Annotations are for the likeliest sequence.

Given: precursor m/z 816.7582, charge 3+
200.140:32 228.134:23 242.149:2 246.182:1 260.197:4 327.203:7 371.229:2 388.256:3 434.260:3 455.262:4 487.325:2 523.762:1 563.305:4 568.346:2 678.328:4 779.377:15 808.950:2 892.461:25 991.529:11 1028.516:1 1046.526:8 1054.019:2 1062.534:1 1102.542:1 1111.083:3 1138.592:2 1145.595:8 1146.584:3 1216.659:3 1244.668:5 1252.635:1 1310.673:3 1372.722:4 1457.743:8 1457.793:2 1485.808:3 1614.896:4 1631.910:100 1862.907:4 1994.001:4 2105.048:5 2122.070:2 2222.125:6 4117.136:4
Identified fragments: {"a2": 200.140, "y8": 892.461, "b2": 228.134, "y7": 779.377, "y9": 991.529, "b12": 1457.743, "b3": 327.203, "y18-NH3": 2105.048, "y16-H2O": 1862.907, "y17": 1994.001, "b4": 455.262, "y6": 678.328, "y5": 563.305, "y19++": 1111.083, "b11": 1310.673, "y4": 434.260, "y10": 1138.592, "b5": 568.346, "y18": 2122.070, "int(QL)": 242.149, "y2": 246.182, "y11": 1252.635}
Top hit: (cam)-GLVQLQQEKDNFVITDESTVK (more likely than not, 75%)

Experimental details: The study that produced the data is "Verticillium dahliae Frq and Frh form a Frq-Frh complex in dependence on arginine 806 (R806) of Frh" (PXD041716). The origin of the sample is Verticillium dahliae JR2. Sample details: strain: JR2; material: mycelium; medium: simulated xylem medium; time: 2 days; extract: GFP pull-down eluate. Protein digestion was performed with trypsin. Tandem mass spectra were obtained on Q Exactive HF. Peaks come from MaxQuant's processed lists, in which most multiply charged fragments are given as 1+.